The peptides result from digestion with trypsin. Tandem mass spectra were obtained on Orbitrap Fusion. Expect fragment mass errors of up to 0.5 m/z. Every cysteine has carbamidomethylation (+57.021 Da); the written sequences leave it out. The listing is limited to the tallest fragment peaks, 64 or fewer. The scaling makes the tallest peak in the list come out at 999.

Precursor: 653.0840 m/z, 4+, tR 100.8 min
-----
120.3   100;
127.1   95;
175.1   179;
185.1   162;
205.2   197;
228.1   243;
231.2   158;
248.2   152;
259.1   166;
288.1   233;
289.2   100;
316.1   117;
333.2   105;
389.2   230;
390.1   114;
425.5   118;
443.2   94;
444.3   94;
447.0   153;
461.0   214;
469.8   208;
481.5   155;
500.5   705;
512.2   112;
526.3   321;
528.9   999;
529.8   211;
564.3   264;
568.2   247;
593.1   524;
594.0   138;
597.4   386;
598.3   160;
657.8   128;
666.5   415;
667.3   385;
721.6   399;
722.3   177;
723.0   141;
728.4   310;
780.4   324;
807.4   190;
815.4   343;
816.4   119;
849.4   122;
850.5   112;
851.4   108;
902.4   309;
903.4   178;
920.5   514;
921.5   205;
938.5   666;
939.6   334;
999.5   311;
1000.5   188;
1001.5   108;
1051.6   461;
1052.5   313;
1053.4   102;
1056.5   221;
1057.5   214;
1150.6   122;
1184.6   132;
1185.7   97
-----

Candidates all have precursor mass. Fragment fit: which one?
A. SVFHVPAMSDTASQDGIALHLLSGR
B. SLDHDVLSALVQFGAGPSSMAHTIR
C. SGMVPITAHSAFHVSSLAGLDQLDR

B, peptide SLDHDVLSALVQFGAGPSSMAHTIR. Count of matched b and y ions: 5 for A, 25 for B and 8 for C.

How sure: 99%
Assignments: y1 175.1, y2 or a3 288.1, b3 316.1, y3 389.2, b9++ 469.8, y9++ 500.5, y4 526.3, y10++ 528.9, y11++ 564.3, b5 568.2, y12++ 593.1, y5 597.4, y5 isotope 598.3, y13++ 666.5, y6 728.4, b7 780.4, y7 815.4, y7 isotope 816.4, b8-H2O 849.4, y8 902.4, y8 isotope 903.4, b9-H2O 920.5, b9-H2O isotope 921.5, b9 938.5, b9 isotope 939.6, y9 999.5, y9 isotope 1000.5, b10 1051.6, b10 isotope 1052.5, y10 1056.5, b11 1150.6, y12 1184.6, y12 isotope 1185.7